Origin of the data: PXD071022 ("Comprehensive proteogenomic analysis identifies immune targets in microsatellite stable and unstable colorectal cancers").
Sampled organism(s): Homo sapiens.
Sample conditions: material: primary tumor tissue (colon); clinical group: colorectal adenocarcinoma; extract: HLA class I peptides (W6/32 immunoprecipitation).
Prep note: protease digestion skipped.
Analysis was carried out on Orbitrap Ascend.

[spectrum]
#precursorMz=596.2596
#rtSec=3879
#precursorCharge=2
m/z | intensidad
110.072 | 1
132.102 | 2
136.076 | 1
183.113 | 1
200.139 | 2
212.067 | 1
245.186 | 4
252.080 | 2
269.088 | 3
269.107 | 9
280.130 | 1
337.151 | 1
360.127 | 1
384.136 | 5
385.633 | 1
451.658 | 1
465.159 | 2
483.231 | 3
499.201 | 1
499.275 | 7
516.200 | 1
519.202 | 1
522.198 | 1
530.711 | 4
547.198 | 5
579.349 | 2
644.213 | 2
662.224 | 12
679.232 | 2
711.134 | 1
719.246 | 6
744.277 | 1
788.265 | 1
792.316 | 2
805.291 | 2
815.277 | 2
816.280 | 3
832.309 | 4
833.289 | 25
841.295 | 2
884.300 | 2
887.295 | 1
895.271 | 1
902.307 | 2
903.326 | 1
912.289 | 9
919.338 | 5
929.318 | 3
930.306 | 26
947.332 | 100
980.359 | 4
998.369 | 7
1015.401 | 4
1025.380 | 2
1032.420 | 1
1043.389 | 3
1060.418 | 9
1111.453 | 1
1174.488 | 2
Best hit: MHDYDGNNLL
Match confidence: high, 99%
Molecular formula: C50H74N14O18S
Precursor mass error: +1.7 ppm
Intensity explained: 73%
Cleavages seen: 8 of 9
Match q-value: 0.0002
From protein: Multiple coagulation factor deficiency protein 2 (MCFD2, Q8NI22)
Position in protein: 79-88
Measured neutral mass: 1190.505 Da
Identified fragments: 110.072 imm. H, 132.102 y1, 136.076 imm. Y, 245.186 y2, 269.107 b2, 360.127 b6 2+, 384.136 b3, 519.202 a4, 522.198 b9-NH3 2+, 530.711 b9 2+, 547.198 b4, 644.213 b5-H2O, 662.224 b5, 719.246 b6, 805.291 a7, 815.277 b7-H2O, 833.289 b7, 919.338 a8, 929.318 b8-H2O, 930.306 b8-NH3, 947.332 b8, 1032.420 a9, 1043.389 b9-NH3, 1060.418 b9